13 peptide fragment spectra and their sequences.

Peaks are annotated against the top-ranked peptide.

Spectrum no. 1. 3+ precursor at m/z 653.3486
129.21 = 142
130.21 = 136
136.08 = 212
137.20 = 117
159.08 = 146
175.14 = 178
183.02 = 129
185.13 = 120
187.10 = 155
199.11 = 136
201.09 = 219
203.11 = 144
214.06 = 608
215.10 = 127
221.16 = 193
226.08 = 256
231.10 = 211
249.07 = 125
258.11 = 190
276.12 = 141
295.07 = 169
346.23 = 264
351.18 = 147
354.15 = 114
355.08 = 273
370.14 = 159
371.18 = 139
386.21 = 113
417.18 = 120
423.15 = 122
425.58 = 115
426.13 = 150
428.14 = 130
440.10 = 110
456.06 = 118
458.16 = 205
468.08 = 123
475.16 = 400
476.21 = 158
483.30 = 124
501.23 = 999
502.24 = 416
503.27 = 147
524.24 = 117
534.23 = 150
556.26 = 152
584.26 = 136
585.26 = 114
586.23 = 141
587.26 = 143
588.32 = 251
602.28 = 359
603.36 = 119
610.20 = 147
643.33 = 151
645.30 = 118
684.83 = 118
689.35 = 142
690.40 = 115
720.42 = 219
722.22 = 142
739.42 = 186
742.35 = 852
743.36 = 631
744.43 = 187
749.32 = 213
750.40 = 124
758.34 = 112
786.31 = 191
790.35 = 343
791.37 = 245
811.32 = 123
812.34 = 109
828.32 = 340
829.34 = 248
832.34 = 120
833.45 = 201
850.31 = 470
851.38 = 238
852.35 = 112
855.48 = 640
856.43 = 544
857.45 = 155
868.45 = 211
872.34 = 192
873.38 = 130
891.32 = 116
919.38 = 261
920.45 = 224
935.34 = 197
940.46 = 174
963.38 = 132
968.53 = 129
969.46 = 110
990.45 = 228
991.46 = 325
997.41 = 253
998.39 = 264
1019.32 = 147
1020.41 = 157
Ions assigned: 175.14 y1; 346.23 y3; 475.16 y4; 588.32 y5; 689.35 y6; 790.35 y7; 919.38 y8; 990.45 y9; 758.34 y14^2; 386.21 b3; 556.26 b5; 855.48 b8; 968.53 b9; 458.16 y4-NH3; 426.13 b4-NH3; 742.35 b7 or b14^2; 476.21 y4 13C
Proposed peptide: RQTGLGEIIAETTLEGNR (confidence 0.99)
Intensity explained: 22% | Observed mass: 1957.024 Da | Stretches of unproven order: R1-T3, G6-I8, G16-N17

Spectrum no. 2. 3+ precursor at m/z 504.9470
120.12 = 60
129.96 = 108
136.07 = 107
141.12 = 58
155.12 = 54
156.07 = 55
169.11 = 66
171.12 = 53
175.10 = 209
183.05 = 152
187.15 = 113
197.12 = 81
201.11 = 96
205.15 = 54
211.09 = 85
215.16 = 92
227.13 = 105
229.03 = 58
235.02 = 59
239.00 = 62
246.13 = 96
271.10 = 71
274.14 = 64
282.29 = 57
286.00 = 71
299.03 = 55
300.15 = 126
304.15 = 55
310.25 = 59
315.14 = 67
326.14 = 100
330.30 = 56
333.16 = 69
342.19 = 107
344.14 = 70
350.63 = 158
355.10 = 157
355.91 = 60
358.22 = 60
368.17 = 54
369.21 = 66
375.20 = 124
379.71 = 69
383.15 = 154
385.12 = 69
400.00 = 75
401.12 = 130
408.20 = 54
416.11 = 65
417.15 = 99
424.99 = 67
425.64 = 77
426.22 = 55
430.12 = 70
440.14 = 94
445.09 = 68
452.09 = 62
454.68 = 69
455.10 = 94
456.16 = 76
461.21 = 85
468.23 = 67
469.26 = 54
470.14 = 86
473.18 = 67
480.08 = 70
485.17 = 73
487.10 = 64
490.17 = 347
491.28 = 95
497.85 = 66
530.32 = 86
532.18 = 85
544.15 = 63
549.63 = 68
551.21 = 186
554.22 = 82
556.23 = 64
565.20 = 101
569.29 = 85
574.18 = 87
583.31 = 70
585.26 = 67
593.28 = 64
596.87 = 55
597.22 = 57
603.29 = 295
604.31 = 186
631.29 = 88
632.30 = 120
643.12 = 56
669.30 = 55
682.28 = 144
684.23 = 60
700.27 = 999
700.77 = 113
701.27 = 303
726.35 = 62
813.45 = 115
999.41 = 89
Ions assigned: 175.10 y1; 246.13 y2; 375.20 y3; 490.17 y4; 603.29 y5; 999.41 y9; 187.15 b2; 300.15 b3; 401.12 b4; 473.18 y4-NH3; 585.26 y5-H2O; 383.15 b4-H2O; 583.31 b6-H2O; 350.63 b7^2 or y6^2; 682.28 y6-H2O or b7-H2O; 700.27 y6 or b7; 813.45 y7 or b8; 491.28 y4 13C
Proposed peptide: ADITLSVLPIDEAR (confidence 0.99)
Intensity explained: 34% | Observed mass: 1511.819 Da | Stretches of unproven order: A1-D2, S6-P9

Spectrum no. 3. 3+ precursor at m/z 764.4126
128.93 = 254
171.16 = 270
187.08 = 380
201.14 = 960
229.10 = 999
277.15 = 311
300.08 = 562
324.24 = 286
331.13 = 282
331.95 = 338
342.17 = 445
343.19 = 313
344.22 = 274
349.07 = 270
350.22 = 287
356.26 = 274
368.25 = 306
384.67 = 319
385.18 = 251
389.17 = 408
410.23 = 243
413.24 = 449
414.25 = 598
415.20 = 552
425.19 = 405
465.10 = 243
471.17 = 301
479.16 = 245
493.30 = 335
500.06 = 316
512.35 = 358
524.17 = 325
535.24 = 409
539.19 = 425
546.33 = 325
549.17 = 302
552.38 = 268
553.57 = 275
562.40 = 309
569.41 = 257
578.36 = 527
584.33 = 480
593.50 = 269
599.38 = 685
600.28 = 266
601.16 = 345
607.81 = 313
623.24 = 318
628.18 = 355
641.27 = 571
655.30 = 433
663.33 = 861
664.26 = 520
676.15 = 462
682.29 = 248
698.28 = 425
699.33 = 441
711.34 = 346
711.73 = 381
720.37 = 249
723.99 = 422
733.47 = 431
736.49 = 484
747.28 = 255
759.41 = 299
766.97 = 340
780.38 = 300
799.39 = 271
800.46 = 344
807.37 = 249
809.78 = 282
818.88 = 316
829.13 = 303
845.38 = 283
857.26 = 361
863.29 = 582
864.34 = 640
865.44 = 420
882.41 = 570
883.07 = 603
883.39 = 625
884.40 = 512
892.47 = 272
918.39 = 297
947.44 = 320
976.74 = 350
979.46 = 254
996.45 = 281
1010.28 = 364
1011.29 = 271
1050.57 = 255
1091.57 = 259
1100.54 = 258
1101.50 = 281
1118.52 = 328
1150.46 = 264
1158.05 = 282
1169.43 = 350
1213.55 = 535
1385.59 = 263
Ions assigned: 331.13 y3; 663.33 y6; 863.29 y8; 882.41 y16^2; 229.10 b2; 342.17 b3; 413.24 b4; 641.27 b6; 883.39 b8; 996.45 b9; 845.38 y8-H2O; 324.24 b3-H2O; 623.24 b6-H2O; 1091.57 b10-H2O; 201.14 a2; 385.18 a4
Proposed peptide: LDLADILELLATM(ox)TVGQM(ox)LAK (confidence 0.99)
Intensity explained: 21% | Observed mass: 2290.216 Da | Stretches of unproven order: L1-D2, L7-E8, L10-M13, T14-V15, G16-M18, L19-K21

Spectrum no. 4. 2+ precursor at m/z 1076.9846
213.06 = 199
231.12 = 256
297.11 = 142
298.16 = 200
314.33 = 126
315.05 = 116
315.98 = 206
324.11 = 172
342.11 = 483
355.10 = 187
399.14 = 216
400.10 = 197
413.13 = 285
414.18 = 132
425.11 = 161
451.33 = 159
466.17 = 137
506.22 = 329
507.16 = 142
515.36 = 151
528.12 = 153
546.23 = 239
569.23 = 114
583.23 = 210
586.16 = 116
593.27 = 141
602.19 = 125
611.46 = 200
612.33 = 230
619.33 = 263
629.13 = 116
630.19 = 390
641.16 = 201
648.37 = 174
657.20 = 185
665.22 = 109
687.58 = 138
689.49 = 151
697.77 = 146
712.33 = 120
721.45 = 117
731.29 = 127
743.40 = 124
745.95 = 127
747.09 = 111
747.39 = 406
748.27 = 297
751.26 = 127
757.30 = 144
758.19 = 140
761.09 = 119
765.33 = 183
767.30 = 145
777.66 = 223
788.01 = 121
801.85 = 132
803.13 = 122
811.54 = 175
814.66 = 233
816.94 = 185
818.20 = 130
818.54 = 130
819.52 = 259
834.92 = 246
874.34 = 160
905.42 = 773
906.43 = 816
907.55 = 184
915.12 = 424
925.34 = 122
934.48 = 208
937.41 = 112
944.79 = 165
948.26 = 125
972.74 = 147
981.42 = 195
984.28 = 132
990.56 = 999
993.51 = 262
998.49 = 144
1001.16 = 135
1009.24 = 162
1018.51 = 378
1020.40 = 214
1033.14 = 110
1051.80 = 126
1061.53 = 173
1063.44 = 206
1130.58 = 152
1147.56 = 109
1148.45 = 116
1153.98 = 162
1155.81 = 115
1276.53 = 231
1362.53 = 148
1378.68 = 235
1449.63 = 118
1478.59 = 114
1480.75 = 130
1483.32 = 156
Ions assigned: 506.22 y4; 619.33 y5; 747.39 y7; 818.54 y8; 905.42 y9; 1018.51 y10; 1147.56 y11; 1276.53 y12; 689.49 y13^2; 1478.59 y14; 231.12 b2; 546.23 b5; 1130.58 y11-NH3; 213.06 b2-H2O; 342.11 b3-H2O; 413.13 b4-H2O; 528.12 b5-H2O; 657.20 b6-H2O; 507.16 y4 13C
Proposed peptide: ETEADETTEEISAGALTEEK (confidence 0.99)
Intensity explained: 25% | Observed mass: 2151.955 Da | Stretches of unproven order: E1-T2, E3-D5, G14-A15, T17-K20

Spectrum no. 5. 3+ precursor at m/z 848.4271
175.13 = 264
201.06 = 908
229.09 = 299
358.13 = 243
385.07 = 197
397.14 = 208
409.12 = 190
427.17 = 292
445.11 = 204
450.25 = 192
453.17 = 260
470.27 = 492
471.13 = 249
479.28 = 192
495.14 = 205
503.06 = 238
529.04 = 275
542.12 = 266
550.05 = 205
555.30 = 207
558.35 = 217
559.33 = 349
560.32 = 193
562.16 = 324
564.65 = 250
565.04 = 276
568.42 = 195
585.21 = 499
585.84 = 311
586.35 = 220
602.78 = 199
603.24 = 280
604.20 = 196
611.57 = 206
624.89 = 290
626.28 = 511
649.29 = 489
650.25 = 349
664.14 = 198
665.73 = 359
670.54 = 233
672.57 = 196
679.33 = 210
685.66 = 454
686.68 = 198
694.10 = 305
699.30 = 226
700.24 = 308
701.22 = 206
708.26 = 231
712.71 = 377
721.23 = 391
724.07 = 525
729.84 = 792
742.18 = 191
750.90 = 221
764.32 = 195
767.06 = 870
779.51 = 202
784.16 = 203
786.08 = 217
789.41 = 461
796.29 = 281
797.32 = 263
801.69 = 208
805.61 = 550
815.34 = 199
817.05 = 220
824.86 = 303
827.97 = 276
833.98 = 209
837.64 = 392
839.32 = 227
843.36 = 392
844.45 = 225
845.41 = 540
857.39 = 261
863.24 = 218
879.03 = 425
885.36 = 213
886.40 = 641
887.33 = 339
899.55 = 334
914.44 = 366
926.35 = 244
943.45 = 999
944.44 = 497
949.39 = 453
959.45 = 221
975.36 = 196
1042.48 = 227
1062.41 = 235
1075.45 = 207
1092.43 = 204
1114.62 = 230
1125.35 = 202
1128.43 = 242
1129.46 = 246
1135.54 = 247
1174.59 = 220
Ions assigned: 175.13 y1; 470.27 y4; 626.28 y6; 789.41 y7; 886.40 y8; 943.45 y9; 1042.48 y10; 1129.46 y11; 815.34 y16^2; 427.17 b4; 914.44 b8; 1114.62 b10; 959.45 b18^2; 453.17 y4-NH3; 887.33 y8 13C; 944.44 y9 13C
Proposed peptide: KANINM(ox)LLAEADNSVGPYGVASHR (confidence 0.99)
Intensity explained: 20% | Observed mass: 2542.259 Da | Stretches of unproven order: K1-I4, N5-L8, A9-E10, A11-N13, G19-V20, A21-H23

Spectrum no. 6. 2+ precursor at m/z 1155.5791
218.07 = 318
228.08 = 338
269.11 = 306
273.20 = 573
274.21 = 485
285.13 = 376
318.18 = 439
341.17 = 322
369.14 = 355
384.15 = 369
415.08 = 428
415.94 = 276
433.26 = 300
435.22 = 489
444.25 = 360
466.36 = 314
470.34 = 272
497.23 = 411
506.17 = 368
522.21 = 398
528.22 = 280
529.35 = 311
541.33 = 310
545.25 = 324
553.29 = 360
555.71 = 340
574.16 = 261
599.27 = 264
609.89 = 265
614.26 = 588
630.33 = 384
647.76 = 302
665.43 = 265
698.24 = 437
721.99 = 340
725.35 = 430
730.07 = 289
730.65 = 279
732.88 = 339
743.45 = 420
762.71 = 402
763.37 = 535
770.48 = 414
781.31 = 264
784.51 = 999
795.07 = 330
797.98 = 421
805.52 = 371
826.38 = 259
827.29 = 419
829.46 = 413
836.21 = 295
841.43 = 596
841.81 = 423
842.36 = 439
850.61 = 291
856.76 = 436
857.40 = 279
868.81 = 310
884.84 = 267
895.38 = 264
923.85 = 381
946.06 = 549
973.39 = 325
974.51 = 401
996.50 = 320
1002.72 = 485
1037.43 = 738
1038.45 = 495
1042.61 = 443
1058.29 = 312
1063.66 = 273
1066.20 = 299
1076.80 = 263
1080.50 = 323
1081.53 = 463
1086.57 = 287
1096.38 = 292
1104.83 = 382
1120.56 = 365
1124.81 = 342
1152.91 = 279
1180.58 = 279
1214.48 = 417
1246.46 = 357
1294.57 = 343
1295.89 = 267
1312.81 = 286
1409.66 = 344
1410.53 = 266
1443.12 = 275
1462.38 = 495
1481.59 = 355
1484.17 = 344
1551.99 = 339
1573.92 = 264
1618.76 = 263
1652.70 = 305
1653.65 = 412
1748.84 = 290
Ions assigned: 274.21 y2; 841.43 y6; 1037.43 y8; 1294.57 y11; 1409.66 y12; 1652.70 y15; 318.18 b3; 545.25 b5; 1748.84 y16-NH3; 528.22 b5-NH3; 1038.45 y8 13C; 1410.53 y12 13C
Proposed peptide: IFGINITAADGEAPVWHEDVR (confidence 0.90)
Intensity explained: 13% | Observed mass: 2309.144 Da | Stretches of unproven order: I1-G3, I4-N5, T7-A9, G11-A13, P14-V15, W16-D19, V20-R21

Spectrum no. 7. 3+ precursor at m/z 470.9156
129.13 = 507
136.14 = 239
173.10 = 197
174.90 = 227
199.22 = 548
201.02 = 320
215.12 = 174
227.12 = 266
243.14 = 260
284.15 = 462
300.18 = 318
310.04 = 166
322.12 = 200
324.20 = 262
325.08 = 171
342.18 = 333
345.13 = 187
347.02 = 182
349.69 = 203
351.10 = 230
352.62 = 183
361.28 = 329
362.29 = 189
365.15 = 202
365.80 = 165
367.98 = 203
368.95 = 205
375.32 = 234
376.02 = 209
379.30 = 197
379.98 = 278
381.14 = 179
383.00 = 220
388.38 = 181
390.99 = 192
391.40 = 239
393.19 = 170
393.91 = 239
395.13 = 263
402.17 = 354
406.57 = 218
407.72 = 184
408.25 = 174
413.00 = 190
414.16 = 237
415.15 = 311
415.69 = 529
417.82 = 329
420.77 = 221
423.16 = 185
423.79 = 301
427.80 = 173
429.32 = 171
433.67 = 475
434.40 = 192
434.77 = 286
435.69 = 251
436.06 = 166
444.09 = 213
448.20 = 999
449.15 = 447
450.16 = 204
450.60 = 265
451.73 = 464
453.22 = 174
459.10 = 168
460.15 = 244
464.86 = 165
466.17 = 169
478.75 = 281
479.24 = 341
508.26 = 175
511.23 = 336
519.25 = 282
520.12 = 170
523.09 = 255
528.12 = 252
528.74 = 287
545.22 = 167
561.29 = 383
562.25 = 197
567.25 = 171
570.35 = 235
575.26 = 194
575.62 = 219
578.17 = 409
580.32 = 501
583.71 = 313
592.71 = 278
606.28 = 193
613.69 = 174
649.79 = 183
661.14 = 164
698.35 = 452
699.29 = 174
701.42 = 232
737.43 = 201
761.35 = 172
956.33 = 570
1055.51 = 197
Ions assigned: 390.99 y3; 448.20 y4; 561.29 y5; 698.35 y6; 349.69 y6^2; 956.33 y9; 478.75 y9^2; 1055.51 y10; 592.71 y11^2; 227.12 b2; 300.18 b6^2; 511.23 b10^2; 199.22 a2; 699.29 y6 13C
Proposed peptide: LLEVGSNHIGSRE (confidence 0.99)
Intensity explained: 20% | Observed mass: 1409.725 Da | Stretches of unproven order: G5-S6, S11-E13

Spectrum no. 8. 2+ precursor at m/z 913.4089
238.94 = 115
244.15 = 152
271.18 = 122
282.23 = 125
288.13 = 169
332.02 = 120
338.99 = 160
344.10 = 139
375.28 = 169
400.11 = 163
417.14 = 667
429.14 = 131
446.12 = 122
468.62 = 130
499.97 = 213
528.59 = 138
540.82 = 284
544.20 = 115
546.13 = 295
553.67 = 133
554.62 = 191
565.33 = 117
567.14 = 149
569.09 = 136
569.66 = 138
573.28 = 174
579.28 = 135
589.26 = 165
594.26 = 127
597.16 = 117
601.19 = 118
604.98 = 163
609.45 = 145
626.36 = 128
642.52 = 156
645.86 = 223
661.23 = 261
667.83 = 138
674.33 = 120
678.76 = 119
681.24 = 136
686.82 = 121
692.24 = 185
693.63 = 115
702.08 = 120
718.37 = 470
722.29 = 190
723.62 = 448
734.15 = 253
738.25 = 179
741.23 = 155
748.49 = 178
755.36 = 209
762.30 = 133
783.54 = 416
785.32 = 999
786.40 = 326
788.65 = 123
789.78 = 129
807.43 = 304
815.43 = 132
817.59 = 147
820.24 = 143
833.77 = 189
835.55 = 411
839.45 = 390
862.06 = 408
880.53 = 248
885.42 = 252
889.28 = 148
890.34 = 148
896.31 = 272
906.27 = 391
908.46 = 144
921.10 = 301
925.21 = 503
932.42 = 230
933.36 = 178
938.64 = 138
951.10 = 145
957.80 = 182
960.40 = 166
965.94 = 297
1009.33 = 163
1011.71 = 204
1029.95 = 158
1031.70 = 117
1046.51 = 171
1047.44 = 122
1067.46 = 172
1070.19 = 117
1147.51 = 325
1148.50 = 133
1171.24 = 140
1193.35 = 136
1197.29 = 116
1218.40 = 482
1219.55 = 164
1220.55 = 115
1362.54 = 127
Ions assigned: 417.14 y4; 589.26 y6; 785.32 y8; 932.42 y9; 1046.51 y10; 1147.51 y11; 1218.40 y12; 1362.54 y14; 755.36 y15^2; 400.11 y4-NH3; 446.12 b5-H2O; 661.23 b8-H2O; 762.30 b9-H2O; 786.40 y8 13C; 1047.44 y10 13C; 1148.50 y11 13C; 1219.55 y12 13C
Proposed peptide: GDGSFGSATNFPVGDGANR (confidence 0.99)
Intensity explained: 24% | Observed mass: 1824.803 Da | Stretches of unproven order: G1-S4, G6-S7, P12-V13, G14-D15, G16-R19

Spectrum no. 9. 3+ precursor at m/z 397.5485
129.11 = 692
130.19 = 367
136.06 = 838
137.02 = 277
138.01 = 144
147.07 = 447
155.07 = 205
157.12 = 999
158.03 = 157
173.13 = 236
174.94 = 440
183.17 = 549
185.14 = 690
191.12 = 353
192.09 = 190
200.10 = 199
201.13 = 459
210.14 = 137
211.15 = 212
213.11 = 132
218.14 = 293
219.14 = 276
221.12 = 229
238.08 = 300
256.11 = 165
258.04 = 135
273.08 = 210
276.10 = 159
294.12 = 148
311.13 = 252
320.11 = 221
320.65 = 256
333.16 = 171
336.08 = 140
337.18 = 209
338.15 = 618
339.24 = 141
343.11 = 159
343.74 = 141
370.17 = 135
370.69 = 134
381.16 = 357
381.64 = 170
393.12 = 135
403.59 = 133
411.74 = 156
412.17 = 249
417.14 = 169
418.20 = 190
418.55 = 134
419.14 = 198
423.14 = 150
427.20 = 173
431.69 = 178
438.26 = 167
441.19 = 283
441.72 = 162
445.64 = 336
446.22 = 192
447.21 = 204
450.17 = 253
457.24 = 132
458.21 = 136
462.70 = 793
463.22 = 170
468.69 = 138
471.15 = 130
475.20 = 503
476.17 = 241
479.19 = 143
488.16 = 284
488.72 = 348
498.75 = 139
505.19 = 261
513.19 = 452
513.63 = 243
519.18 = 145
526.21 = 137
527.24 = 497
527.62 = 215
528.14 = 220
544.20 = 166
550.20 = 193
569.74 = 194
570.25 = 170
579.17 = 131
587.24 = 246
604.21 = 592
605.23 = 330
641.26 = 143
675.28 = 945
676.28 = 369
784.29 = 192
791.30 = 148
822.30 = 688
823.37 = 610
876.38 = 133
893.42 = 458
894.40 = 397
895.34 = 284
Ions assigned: 174.94 y1; 338.15 y2; 475.20 y3; 238.08 y3^2; 604.21 y4; 675.28 y5; 822.30 y6; 411.74 y6^2; 893.42 y7; 447.21 y7^2; 185.14 b2; 294.12 b6^2; 427.20 b8^2; 320.11 y2-H2O; 458.21 y3-NH3; 157.12 a2; 587.24 b6 or y4-NH3; 136.06 Imm-Y; 676.28 y5 13C
Proposed peptide: IALAFAEHYR (confidence 0.99)
Intensity explained: 31% | Observed mass: 1189.624 Da | Stretches of unproven order: I1-A2

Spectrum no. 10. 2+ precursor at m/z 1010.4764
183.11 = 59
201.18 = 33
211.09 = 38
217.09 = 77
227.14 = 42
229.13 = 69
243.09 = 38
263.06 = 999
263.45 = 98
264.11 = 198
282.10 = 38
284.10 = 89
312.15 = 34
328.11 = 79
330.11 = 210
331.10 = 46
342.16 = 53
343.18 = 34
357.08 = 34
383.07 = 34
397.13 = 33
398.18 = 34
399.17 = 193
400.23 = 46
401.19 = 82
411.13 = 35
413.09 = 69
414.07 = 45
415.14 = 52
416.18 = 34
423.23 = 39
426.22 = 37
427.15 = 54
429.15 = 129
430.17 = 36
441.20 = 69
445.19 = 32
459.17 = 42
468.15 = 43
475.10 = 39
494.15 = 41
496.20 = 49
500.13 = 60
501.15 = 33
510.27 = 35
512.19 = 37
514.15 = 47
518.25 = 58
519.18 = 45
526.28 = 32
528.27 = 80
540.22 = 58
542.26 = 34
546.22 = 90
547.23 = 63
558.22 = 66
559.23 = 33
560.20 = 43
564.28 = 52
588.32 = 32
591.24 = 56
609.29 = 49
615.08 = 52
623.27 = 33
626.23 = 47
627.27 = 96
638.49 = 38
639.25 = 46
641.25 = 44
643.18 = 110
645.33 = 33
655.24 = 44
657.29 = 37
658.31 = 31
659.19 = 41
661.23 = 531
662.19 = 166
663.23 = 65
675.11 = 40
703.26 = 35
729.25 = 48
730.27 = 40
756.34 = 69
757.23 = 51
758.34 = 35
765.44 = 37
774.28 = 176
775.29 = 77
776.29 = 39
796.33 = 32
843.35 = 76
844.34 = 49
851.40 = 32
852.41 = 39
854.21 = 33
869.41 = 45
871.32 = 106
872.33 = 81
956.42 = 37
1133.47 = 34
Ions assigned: 263.06 y2; 588.32 y5; 1133.47 y10; 217.09 b2; 330.11 b3; 429.15 b4; 558.22 b5; 645.33 b6; 774.28 b7; 312.15 b3-H2O; 411.13 b4-H2O; 540.22 b5-H2O; 627.27 b6-H2O; 756.34 b7-H2O; 869.41 b8-H2O; 401.19 a4; 430.17 b4 13C; 559.23 b5 13C; 775.29 b7 13C
Proposed peptide: TDLVESELPADDFDPIPF (confidence 0.99)
Intensity explained: 32% | Observed mass: 2018.938 Da | Stretches of unproven order: T1-D2, P9-F13, D14-I16, P17-F18

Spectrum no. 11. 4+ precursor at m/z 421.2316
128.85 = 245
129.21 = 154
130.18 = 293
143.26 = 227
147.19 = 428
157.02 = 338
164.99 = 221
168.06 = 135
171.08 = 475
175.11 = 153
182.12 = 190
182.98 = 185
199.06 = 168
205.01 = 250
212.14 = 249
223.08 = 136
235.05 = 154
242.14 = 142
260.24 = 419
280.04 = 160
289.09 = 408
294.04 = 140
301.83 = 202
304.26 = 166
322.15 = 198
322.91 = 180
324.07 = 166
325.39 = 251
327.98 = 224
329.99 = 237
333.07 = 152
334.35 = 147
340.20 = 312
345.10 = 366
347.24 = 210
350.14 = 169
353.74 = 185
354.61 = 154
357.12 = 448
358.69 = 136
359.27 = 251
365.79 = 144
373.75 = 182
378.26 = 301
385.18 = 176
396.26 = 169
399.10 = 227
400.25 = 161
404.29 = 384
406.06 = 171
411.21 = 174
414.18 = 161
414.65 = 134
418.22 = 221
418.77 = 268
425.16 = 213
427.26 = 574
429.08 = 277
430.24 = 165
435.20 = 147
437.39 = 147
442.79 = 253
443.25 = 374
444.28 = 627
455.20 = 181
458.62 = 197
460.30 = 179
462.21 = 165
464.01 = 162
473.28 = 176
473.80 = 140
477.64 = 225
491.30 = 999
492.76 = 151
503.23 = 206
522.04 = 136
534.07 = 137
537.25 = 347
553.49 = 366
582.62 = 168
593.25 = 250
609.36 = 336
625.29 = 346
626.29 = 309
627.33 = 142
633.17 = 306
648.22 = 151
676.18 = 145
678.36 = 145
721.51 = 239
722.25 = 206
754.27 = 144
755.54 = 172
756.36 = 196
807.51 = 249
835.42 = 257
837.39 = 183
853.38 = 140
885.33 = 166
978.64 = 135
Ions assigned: 147.19 y1; 260.24 y2; 357.12 y3; 755.54 y6; 378.26 y6^2; 443.25 y7^2; 491.30 y8^2; 404.29 y10^3; 345.10 b3; 473.28 b4; 157.02 a2; 455.20 b4-H2O or b8-H2O^2
Proposed peptide: ALC(cam)QLDPENRKPLK (confidence 0.99)
Intensity explained: 20% | Observed mass: 1680.897 Da | Stretches of unproven order: A1-C3, L5-D6, N9-K11

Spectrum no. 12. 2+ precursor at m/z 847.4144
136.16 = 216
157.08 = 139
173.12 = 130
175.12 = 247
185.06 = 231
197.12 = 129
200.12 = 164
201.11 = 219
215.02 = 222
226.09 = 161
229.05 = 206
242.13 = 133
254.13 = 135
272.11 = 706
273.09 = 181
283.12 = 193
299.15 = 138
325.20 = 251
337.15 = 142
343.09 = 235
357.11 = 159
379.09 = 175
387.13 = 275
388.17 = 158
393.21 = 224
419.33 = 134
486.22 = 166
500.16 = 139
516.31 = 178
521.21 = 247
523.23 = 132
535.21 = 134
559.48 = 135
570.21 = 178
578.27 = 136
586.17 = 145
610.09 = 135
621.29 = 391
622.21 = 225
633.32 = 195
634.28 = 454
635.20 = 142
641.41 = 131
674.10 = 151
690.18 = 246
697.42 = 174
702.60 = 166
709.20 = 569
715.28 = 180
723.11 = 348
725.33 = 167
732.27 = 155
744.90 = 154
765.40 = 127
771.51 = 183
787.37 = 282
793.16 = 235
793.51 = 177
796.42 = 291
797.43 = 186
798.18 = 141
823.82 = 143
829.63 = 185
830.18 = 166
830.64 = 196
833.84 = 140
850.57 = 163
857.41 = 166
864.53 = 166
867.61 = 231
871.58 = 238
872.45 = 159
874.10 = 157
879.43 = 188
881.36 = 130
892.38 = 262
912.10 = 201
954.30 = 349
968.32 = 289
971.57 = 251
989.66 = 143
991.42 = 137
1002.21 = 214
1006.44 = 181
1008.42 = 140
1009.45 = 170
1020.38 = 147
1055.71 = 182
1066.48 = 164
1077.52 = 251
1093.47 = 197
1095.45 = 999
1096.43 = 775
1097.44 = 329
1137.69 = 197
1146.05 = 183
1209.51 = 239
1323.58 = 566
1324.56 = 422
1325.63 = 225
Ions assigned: 175.12 y1; 393.21 y3; 521.21 y4; 634.28 y5; 765.40 y6; 879.43 y7; 1008.42 y8; 1095.45 y9; 1323.58 y11; 215.02 b2; 272.11 b3; 486.22 b5; 157.08 y1-H2O; 229.05 y2-NH3; 991.42 y8-NH3; 197.12 b2-H2O; 254.13 b3-H2O; 343.09 a4; 635.20 y5 13C; 1096.43 y9 13C; 1324.56 y11 13C
Proposed peptide: VDGVDISENMIQFAR (confidence 0.99)
Intensity explained: 30% | Observed mass: 1692.814 Da | Stretches of unproven order: V1-D2, F13-A14

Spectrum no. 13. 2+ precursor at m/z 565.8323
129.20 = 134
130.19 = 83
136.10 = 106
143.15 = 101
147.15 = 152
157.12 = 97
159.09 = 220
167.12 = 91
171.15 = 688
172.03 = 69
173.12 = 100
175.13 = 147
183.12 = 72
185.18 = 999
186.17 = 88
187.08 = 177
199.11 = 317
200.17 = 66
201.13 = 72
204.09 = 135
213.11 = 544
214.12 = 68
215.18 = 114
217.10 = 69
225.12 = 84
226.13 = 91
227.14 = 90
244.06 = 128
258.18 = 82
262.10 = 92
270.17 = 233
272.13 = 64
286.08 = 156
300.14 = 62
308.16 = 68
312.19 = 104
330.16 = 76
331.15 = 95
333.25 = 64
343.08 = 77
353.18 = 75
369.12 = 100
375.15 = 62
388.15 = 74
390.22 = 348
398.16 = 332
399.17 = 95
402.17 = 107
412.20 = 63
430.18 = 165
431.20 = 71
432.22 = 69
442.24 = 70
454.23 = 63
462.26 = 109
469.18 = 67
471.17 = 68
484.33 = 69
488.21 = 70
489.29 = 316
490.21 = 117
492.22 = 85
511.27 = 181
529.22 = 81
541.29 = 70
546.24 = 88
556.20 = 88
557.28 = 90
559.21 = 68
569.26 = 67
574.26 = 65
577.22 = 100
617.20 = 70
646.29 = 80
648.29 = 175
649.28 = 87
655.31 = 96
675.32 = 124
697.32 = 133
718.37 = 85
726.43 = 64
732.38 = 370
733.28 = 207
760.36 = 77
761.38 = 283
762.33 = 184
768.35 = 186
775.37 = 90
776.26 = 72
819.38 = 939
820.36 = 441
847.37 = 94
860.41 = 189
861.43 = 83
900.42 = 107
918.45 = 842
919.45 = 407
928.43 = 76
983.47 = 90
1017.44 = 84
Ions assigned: 147.15 y1; 333.25 y3; 390.22 y4; 489.29 y5; 675.32 y6; 732.38 y7; 819.38 y8; 918.45 y9; 1017.44 y10; 213.11 b2; 312.19 b3; 185.18 a2; 159.09 Imm-W; 490.21 y5 13C; 733.28 y7 13C; 820.36 y8 13C; 919.45 y9 13C
Proposed peptide: LVVSGWVGSVK (confidence 0.99)
Intensity explained: 41% | Observed mass: 1129.650 Da | Stretches of unproven order: S9-V10

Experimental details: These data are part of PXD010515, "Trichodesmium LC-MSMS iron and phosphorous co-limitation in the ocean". Sample from Trichodesmium erythraeum IMS101. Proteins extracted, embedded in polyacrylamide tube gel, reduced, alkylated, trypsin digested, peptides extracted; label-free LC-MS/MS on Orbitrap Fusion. Sample details: strain: IMS101. enzyme=trypsin. MS used: Orbitrap Fusion. Fragments were measured at unit resolution, so match them within 0.5 m/z.